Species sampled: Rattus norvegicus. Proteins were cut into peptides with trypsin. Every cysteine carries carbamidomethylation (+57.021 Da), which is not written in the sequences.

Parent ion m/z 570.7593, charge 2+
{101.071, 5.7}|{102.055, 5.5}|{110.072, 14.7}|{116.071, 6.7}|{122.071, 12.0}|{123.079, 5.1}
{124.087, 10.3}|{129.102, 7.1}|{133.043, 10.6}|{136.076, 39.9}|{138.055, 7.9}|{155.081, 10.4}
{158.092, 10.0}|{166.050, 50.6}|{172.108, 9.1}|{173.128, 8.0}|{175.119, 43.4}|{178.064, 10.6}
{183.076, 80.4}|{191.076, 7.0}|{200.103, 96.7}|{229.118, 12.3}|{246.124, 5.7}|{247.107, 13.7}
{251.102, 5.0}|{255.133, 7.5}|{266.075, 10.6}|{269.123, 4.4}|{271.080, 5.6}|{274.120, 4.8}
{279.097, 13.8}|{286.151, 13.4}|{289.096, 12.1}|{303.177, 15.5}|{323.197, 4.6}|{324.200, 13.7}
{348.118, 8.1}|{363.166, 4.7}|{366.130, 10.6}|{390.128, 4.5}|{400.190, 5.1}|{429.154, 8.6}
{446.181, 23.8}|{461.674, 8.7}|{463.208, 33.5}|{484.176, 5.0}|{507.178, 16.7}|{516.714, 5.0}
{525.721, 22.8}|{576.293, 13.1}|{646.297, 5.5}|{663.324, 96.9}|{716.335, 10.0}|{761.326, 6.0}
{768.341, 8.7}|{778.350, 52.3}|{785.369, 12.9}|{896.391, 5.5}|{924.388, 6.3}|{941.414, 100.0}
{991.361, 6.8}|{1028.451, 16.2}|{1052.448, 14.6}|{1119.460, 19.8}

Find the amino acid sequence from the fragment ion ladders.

The 2+ precursor ion, m/z 570.7593, has neutral mass 1139.504 Da.

The y ladder begins at 19.018 (water plus a proton) and is read from the C-terminus:
y1 175.119: +156.101 = R
y2 303.177: +128.058 = Q
y3 463.208: +160.031 = C(+57.02)
y4 576.293: +113.085 = L/I
y5 663.324: +87.031 = S
y6 778.350: +115.026 = D
y7 941.414: +163.064 = Y
From the last y ion up to MH+: 199.10 = a gap, perhaps A + Q

b ladder, read from the N-terminal end, beginning with a proton (1.007):
b2 200.103: +199.096 = a gap, perhaps A + Q
b3 363.166: +163.063 = Y

Putting the steps together: [gap 199.096]YDSLCQR. This is not a full sequence. I and L are not distinguished.

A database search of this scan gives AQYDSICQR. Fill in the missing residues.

199.096 = AQ (calculated 199.096)
The whole peptide comes to 1139.503 Da, against 1139.504 measured.

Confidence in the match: 99%
Ions assigned: 941.414 = y(7)+, 663.324 = y(5)+, 200.103 = b(2)+, 183.076 = b(2)-NH3+, 778.350 = y(6)+, 175.119 = y(1)+, 136.076 = imm(Y), 463.208 = y(3)+, 446.181 = y(3)-NH3+, 303.177 = y(2)+, 1052.448 = y(8)-NH3+, 279.097 = internal-YD, 286.151 = y(2)-NH3+, 576.293 = y(4)+, 289.096 = internal-CQ, 366.130 = internal-YDS, 133.043 = imm(C(cam)), 158.092 = y(1)-NH3+, 172.108 = a(2)+, 348.118 = internal-YDS-H2O, 924.388 = y(7)-NH3+, 761.326 = y(6)-NH3+, 101.071 = imm(Q), 646.297 = y(5)-NH3+, 251.102 = internal-YD-CO, 274.120 = internal-IC, 363.166 = b(3)+